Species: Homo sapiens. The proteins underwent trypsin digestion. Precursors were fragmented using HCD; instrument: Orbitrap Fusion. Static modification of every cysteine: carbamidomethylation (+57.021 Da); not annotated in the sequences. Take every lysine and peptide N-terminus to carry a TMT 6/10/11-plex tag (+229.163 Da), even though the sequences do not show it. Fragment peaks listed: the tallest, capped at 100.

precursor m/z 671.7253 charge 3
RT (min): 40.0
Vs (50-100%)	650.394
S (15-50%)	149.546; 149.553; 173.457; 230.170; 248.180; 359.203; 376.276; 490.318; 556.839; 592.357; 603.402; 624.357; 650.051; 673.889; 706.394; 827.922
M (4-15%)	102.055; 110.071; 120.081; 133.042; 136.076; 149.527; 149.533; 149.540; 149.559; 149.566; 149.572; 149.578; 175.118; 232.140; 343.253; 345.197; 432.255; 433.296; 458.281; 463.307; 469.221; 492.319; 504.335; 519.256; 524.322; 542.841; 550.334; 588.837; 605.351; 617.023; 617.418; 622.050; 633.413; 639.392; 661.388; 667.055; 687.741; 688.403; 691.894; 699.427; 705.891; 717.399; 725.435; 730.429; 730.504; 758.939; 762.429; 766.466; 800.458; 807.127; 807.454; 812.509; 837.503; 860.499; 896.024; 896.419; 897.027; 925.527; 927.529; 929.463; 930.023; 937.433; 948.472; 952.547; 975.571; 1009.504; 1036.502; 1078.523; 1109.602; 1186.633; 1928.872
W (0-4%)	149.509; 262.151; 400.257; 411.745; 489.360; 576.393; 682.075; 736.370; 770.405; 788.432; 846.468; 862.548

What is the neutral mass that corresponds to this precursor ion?
Take the m/z, subtract 1.00728, multiply what remains by 3, and you get 2012.154 Da.

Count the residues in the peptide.
Its length is 12 residues.

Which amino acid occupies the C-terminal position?
Lysine, written K.

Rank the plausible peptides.
1. M(ox)KEIAEAYLGGK: 0.99

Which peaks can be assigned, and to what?
- 102.055: immonium E
- 136.076: immonium Y
- 230.170: cleaved tag
- 376.276: y1
- 432.255: b3++
- 433.296: y2
- 490.318: y3
- 524.322: b5++
- 588.837: b6++
- 603.402: y4
- 624.357: b7++
- 650.394: prec-CH4SO+++
- 705.891: b8++
- 762.429: b9++
- 766.466: y5
- 837.503: y6